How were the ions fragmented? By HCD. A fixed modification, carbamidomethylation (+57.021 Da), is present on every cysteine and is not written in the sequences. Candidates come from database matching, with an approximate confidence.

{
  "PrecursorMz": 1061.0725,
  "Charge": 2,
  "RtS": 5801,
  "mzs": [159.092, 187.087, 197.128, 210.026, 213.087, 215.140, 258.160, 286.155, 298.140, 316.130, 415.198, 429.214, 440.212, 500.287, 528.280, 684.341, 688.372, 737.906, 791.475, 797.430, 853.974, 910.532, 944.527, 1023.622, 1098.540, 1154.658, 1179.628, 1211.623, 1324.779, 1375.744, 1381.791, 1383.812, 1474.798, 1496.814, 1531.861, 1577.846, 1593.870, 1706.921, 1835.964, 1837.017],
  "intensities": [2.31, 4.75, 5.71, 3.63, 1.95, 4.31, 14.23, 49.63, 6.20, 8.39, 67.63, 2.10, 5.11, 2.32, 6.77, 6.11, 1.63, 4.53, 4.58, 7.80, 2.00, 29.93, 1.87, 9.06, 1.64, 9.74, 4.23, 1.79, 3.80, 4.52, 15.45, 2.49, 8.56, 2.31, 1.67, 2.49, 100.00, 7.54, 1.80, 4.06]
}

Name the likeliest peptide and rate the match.
VWEIPDGGLMLPLREPVVT
Est. probability: 0.99

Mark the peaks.
imm(W)	159.09
internal PV	197.13
internal PD	213.09
a2	258.16
b2	286.16
internal WE	316.13
b3	415.20
internal WEI	429.21
internal PDGGL	440.21
a4	500.29
b4	528.28
y15++	797.43
y16++	853.97
y8	910.53
y9	1023.62
b10	1098.54
y10	1154.66
b11	1211.62
y12	1324.78
y13	1381.79
y14	1496.81
b14	1577.85
y15	1593.87
b15	1706.92
y17	1835.96